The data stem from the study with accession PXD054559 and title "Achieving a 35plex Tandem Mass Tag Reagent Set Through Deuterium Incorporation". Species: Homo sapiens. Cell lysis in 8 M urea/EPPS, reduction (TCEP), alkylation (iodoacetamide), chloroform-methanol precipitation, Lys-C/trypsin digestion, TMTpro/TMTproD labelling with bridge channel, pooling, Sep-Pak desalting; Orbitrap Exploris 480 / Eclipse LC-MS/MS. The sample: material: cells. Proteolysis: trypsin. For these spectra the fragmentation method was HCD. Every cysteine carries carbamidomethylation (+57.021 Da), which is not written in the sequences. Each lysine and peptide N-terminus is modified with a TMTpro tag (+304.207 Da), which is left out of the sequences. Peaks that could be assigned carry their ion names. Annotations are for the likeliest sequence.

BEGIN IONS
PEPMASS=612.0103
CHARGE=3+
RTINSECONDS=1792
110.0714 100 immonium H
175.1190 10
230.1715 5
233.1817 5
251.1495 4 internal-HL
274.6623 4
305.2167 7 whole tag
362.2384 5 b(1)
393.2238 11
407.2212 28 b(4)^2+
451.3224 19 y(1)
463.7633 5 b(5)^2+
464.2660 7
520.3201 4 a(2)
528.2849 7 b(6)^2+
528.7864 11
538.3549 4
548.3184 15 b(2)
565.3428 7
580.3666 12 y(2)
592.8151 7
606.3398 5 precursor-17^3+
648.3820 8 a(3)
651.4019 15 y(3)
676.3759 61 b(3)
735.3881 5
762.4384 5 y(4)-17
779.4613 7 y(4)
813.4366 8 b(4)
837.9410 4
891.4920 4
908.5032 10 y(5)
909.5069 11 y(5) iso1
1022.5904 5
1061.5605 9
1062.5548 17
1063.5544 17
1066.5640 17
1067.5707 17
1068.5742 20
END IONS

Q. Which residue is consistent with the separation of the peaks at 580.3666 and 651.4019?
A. Delta = 71.0353; match: alanine (A) (residue mass 71.0371).

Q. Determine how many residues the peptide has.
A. Length: 10 residues.

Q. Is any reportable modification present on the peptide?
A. The answer is no.

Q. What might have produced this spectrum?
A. GWQHLEQAEK, probability 0.99